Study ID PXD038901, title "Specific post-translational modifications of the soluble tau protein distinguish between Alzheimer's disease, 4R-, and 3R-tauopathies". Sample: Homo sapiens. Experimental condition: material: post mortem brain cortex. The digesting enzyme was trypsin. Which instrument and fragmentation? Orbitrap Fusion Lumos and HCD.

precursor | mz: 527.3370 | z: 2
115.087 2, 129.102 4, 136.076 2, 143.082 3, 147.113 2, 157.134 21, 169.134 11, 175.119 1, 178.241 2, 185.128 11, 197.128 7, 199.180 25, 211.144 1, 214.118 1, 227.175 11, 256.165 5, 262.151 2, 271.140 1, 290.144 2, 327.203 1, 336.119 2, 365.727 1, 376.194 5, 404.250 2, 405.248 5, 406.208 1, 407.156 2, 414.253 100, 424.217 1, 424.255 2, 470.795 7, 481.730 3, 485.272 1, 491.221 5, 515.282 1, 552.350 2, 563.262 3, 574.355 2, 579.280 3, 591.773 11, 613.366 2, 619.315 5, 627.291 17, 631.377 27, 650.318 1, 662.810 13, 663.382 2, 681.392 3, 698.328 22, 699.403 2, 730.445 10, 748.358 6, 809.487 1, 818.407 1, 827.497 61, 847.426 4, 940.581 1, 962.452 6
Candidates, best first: {"ILPVGGIKEK": "99%"}
Mods: none; Elemental formula: C49H88N12O13; Explained intensity: 63%; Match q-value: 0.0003; Organism: Homo sapiens; Order taken from the database: G6-I7, K8-E9
Peak identities:
y1-H2O 129.102
y1 147.113
int(PV-CO) 169.134
int(PV) 197.128
a2 199.180
int(LP) 211.144
int(VGG) 214.118
b2 227.175
int(VGGI) 327.203
y7²⁺ 365.727
y3 404.250
y8-H2O²⁺ 405.248
y8²⁺ 414.253
int(PVGGI) 424.255
y9²⁺ 470.795
int(PVGGIK) 552.350
y5 574.355
y6-H2O 613.366
y6 631.377
y7 730.445
y8-H2O 809.487
y8 827.497
y9 940.581